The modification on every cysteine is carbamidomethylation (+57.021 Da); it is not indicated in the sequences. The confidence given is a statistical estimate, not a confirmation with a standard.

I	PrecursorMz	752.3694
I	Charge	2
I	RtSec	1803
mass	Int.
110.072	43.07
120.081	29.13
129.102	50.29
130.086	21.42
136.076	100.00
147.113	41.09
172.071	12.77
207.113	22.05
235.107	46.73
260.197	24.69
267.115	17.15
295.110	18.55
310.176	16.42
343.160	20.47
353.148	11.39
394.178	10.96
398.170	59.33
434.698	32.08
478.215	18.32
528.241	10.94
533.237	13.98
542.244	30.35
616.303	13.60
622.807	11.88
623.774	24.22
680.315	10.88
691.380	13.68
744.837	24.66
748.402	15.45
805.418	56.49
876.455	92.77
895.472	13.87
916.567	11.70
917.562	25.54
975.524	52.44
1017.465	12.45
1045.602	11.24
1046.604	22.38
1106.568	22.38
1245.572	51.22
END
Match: YAYMVAGGPQTFAK
Estimated confidence: 99%
Mods: none
Explained intensity: 59%
Bond coverage: 8 of 13
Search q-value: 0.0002
Residues the ladder does not order: Y1-A2, P9-A13
Matched peaks:
ion	m/z
Y immonium	136.076
y9	876.455
b3	398.170
y8	805.418
y10	975.524
y1-H2O	129.102
b2	235.107
y1	147.113
F immonium	120.081
y11	1106.568
a2	207.113
y1-NH3	130.086
int YM	295.110
int YM-CO	267.115
y7	748.402
y6	691.380
int YMV	394.178

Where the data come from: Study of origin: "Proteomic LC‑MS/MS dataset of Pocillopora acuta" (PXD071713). Material from Pocillopora acuta was analysed. The study asks which coral proteins change at the onset of metamorphosis, from swimming planula to the metamorphosis-committed settler (stage 4). Pools of larvae from distinct brooding Pocillopora acuta parent colonies were sampled at both stages to consider maternal carry-over effects. Recorded for this sample: material: whole larvae (pool of 10); time: stage 4 settler. Proteins were cut into peptides with trypsin. Peptides were fragmented with HCD and the spectra were recorded on Q Exactive HF.